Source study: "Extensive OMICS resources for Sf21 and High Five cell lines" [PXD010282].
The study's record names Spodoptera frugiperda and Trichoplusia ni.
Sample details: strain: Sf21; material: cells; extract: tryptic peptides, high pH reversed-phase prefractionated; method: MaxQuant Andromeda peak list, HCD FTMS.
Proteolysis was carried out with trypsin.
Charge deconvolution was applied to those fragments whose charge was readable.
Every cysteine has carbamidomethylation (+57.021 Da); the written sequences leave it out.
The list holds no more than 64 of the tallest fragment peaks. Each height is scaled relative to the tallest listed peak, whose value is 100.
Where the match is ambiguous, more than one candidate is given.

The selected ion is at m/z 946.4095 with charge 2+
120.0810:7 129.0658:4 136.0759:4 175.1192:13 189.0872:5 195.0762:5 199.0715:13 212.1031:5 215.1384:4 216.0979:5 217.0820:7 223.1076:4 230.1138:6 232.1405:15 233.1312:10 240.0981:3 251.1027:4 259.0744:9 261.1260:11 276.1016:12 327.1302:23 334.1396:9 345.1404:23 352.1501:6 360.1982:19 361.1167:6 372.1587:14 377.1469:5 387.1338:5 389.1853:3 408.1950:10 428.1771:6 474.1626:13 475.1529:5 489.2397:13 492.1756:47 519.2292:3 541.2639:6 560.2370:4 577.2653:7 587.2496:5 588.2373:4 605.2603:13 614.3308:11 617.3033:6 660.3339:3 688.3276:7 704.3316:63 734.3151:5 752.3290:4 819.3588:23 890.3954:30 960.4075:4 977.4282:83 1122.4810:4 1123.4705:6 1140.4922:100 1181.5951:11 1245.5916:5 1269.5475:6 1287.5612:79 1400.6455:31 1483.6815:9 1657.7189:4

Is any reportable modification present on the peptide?
The answer is yes: oxidation on M4.

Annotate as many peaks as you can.
y1 +R (175.1192); y2 +G (232.1405); y3 +Q (360.1982); y4 +E (489.2397); y5 +Q (617.3033); y6 +S (704.3316); y7 +D (819.3588); y8 +A (890.3954); y9 +S (977.4282); y10 +Y (1140.4922); y11 +F (1287.5612); y12 +L (1400.6455); b2 +DT (217.0820); b3 +Q (345.1404); b4 +M(+15.99) (492.1756); b5 +L (605.2603); b6 +F (752.3290); y9-NH3 (960.4075); y10-H2O (1122.4810); y10-NH3 (1123.4705); y11-H2O (1269.5475); y13-CH4SO (1483.6815); y14-H2O (1657.7189); b2-H2O (199.0715); b3-H2O (327.1302); b4-CH4SO (428.1771); b4-H2O (474.1626); b4-NH3 (475.1529); b5-CH4SO (541.2639); b5-H2O (587.2496); b5-NH3 (588.2373); b6-CH4SO (688.3276); b6-H2O (734.3151); a2 (189.0872); a5 (577.2653); int. TQ-H2O (212.1031); int. SQ (216.0979); int. YS-CO (223.1076); int. TQ (230.1138); int. M(+15.99)L-CO (233.1312); int. YS (251.1027); int. M(+15.99)L (261.1260); int. QM(+15.99) (276.1016); int. TQM(+15.99) (377.1469); int. QM(+15.99)L (389.1853); int. M(+15.99)LF (408.1950); immonium F (120.0810); immonium Y (136.0759)

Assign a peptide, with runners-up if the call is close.
  DTQM(+15.99)LFYSADSQEQGR - 0.99

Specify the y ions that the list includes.
y1, y2, y3, y4, y5, y6, y7, y8, y9, y10, y11 and y12.

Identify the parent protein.
Glycine--tRNA ligase (LOC118263057, A0A9R0CVK4, Spodoptera frugiperda), residues 365 to 380.

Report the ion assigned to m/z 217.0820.
m/z 217.0820, ion b2, the first 2 residues (DT), charge 1+.

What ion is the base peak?
m/z 1140.4922 is labelled y10, which refers to the last 10 residues (YSADSQEQGR), charge 1+.